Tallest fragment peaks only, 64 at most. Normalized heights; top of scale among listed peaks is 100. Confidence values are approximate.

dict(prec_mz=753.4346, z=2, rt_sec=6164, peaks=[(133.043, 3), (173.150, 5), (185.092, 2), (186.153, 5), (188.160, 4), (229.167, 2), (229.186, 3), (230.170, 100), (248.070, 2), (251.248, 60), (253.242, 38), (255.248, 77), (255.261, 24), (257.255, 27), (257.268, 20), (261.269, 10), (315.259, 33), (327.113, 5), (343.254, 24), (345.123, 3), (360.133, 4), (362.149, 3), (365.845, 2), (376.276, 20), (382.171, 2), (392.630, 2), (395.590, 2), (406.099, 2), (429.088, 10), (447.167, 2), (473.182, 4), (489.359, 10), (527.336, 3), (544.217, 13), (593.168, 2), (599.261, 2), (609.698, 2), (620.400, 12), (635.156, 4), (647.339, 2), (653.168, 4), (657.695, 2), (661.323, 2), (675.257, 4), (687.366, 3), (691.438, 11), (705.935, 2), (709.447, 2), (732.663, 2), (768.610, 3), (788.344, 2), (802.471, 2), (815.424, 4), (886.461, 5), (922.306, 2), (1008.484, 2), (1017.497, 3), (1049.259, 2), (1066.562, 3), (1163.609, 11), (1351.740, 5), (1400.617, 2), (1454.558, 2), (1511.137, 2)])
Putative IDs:
1. (tmt)-LPSC(cam)QAMIK(tmt) (very strong, 99%)
Formula: C60[13C]8H118N14[15N]2O17S2; Precursor error: +2.3 ppm; Share of listed intensity explained: 45%; Bond coverage: 8 of 8; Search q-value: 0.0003; Observed mass: 1504.855 Da; Order taken from the database: none
Peak identities: 133.043 is immonium C(cam), 230.170 is intact tag, 315.259 is a1+, 327.113 is internal-PSC(cam)-H2O, 343.254 is b1+, 345.123 is internal-PSC(cam), 360.133 is internal-C(cam)QA, 376.276 is y1+, 447.167 is internal-SC(cam)QA, 473.182 is internal-PSC(cam)Q, 489.359 is y2+, 527.336 is b3+, 544.217 is internal-PSC(cam)QA, 620.400 is y3+, 675.257 is internal-PSC(cam)QAM, 687.366 is b4+, 691.438 is y4+, 802.471 is y5-NH3+, 815.424 is b5+, 886.461 is b6+, 1017.497 is b7+, 1066.562 is y7+, 1163.609 is y8+

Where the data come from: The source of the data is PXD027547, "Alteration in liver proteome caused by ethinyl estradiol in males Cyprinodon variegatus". Source species: Cyprinodon variegatus. The sample: run type: fraction series; material: liver; sex: male; TMT mix: 5 ethinyl estradiol 100 ng/L pools and 5 solvent control (DMSO) pools; time: 7 days exposure. Cleaved with trypsin. The mass spectrometer was LTQ Orbitrap Elite.